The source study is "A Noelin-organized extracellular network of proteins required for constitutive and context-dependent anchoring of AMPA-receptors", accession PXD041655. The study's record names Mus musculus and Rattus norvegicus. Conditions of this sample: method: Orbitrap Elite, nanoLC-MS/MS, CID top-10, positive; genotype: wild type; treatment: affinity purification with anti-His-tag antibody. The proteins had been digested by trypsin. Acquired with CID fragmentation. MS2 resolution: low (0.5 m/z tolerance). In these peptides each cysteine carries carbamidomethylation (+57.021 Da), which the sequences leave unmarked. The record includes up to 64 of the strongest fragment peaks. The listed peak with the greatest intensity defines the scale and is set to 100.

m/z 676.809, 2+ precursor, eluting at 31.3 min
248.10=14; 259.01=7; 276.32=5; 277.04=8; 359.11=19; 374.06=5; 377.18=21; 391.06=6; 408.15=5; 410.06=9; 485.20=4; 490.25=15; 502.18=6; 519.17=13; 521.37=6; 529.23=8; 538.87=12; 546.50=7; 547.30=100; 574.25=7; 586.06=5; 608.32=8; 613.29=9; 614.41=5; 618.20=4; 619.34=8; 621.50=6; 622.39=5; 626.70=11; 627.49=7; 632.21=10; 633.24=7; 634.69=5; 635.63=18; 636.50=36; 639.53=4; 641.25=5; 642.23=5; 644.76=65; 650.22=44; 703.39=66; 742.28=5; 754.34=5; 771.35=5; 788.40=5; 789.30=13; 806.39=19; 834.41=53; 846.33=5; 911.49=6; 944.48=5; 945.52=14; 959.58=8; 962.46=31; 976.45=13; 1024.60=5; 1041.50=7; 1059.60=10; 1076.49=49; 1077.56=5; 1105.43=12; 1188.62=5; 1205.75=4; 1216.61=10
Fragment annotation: 248.10 is y2 +TK; 377.18 is y3 +E; 490.25 is y4 +L; 547.30 is y5 +G; 703.39 is y6 +K(+27.99); 834.41 is y7 +M; 962.46 is y8 +Q; 1076.49 is y9 +N; 538.87 is y9²⁺; 277.04 is b2 +M(+15.99)E; 391.06 is b3 +N; 519.17 is b4 +Q; 650.22 is b5 +M; 806.39 is b6 +K(+27.99); 976.45 is b8 +GL; 1105.43 is b9 +E; 359.11 is y3-H2O; 529.23 is y5-H2O; 944.48 is y8-H2O; 945.52 is y8-NH3; 259.01 is b2-H2O; 374.06 is b3-NH3; 502.18 is b4-NH3; 632.21 is b5-H2O; 788.40 is b6-H2O; 789.30 is b6-NH3; 846.33 is b7-NH3; 1077.56 is y9 M+1
Top candidate: M(+15.99)ENQMK(+27.99)GLETK [90%]
Modified residues: oxidation on M1 and formylation on K6 | Chemical formula: C54H93N15O21S2 | Theoretical neutral mass: 1351.6112 Da | Cleavages seen: 8 of 10 | Observed mass: 1351.603 Da